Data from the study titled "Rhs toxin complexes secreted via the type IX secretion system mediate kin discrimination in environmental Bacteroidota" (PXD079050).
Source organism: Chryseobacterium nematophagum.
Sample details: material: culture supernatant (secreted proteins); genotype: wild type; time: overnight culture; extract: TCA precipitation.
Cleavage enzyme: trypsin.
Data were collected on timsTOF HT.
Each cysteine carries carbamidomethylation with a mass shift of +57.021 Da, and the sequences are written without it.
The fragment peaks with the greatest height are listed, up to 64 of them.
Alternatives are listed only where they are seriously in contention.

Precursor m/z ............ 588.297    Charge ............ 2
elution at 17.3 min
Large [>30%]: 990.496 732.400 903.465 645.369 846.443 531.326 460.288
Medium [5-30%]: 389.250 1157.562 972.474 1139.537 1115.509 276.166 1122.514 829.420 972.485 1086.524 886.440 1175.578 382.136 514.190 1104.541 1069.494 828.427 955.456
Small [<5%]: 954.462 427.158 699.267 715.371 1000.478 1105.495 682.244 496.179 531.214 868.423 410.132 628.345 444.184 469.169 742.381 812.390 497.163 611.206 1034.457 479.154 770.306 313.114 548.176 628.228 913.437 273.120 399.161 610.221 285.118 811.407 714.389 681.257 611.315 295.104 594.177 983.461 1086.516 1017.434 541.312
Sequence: ANSGNSNAAITR
ID confidence: secure, 99%
PTMs: none
Calculated monoisotopic mass: 1174.5691 Da
Backbone bonds with an ion: 10 of 11
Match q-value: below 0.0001
Identified fragments: 276.166 -> y2, 389.250 -> y3, 460.288 -> y4, 531.326 -> y5, 645.369 -> y6, 732.400 -> y7, 846.443 -> y8, 903.465 -> y9, 990.496 -> y10, 1104.541 -> y11, 273.120 -> b3, 444.184 -> b5, 531.214 -> b6, 628.345 -> y6-NH3, 714.389 -> y7-H2O, 715.371 -> y7-NH3, 828.427 -> y8-H2O, 829.420 -> y8-NH3, 886.440 -> y9-NH3, 972.485 -> y10-H2O, 1086.524 -> y11-H2O, 313.114 -> b4-NH3, 427.158 -> b5-NH3, 514.190 -> b6-NH3, 628.228 -> b7-NH3, 699.267 -> b8-NH3, 770.306 -> b9-NH3, 983.461 -> b11-H2O, 1175.578 -> parent